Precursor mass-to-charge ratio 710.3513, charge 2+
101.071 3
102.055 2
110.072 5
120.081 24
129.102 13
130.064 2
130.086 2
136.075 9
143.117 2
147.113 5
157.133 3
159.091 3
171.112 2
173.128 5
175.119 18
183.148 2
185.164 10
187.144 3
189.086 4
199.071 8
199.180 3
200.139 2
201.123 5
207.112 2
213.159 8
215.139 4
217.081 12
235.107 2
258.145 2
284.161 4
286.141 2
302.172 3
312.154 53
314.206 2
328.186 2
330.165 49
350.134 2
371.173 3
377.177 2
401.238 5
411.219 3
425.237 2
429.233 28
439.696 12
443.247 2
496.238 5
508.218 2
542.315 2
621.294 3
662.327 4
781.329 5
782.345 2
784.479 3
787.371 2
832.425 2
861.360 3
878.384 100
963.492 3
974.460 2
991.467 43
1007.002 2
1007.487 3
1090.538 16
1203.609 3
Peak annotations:
- 175.119: y1+
- 185.164: int(LV-CO)
- 187.144: int(TL-CO)
- 189.086: a2+
- 199.071: b2-H2O+
- 213.159: int(LV)
- 215.139: int(TL)
- 217.081: b2+
- 302.172: a3+
- 312.154: b3-H2O+
- 314.206: int(TLV)
- 330.165: b3+
- 371.173: int(LPC[Carbamidomethyl])
- 377.177: y3+
- 401.238: a4+
- 411.219: b4-H2O+
- 429.233: b4+
- 439.696: y7++
- 496.238: y8++
- 508.218: y4+
- 542.315: b5+
- 621.294: y5+
- 781.329: y6+
- 861.360: y7-NH3+
- 878.384: y7+
- 991.467: y8+
- 1090.538: y9+
- 1203.609: y10+
Assignment: DTLVLPC[Carbamidomethyl]LMSDR
Conf.: confident, 99%
Formula: C59H102N16O20S2
Calculated monoisotopic mass: 1418.6898 Da
Error: -1.2 ppm
Backbone bonds with an ion: 9 of 11
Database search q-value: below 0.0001
Neutral mass: 1418.688 Da
Order not fixed by the main ion series: D1-T2, S10-D11

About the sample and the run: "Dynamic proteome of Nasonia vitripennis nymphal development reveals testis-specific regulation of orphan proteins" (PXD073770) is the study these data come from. The sample is from Nasonia vitripennis. Peptides were generated by digestion with trypsin. The instrument was Q Exactive HF.